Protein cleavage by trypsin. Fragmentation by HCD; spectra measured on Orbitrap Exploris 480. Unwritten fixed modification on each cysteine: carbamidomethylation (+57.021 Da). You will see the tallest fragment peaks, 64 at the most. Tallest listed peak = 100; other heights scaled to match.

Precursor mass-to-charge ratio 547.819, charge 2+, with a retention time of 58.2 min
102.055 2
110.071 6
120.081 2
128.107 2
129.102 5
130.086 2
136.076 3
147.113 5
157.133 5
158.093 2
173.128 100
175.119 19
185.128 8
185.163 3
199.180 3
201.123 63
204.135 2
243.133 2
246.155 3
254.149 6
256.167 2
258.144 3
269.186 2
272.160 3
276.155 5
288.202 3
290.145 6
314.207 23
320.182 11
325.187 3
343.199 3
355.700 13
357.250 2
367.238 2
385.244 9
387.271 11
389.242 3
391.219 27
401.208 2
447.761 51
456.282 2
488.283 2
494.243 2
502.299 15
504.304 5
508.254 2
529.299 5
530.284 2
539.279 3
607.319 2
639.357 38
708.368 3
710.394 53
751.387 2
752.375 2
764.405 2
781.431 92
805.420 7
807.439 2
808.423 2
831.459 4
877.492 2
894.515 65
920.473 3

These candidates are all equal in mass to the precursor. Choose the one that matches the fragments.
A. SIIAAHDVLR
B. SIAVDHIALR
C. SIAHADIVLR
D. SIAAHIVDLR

A: SIIAAHDVLR. Counting the matched b and y ions gives 19 for A, 8 for B, 10 for C and 10 for D.

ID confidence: 99%
Labelled peaks:
* 110.071 = H immonium
* 157.133 = int. IA-CO
* 158.093 = y1-NH3
* 173.128 = a2
* 175.119 = y1
* 185.128 = int. IA
* 201.123 = b2
* 256.167 = int. IAA
* 288.202 = y2
* 314.207 = b3
* 320.182 = y5^2
* 355.700 = y6^2
* 357.250 = a4
* 385.244 = b4
* 387.271 = y3
* 391.219 = y7^2
* 447.761 = y8^2
* 456.282 = b5
* 502.299 = y4
* 504.304 = y9^2
* 639.357 = y5
* 708.368 = b7
* 710.394 = y6
* 764.405 = y7-NH3
* 781.431 = y7
* 807.439 = b8
* 877.492 = y8-NH3
* 894.515 = y8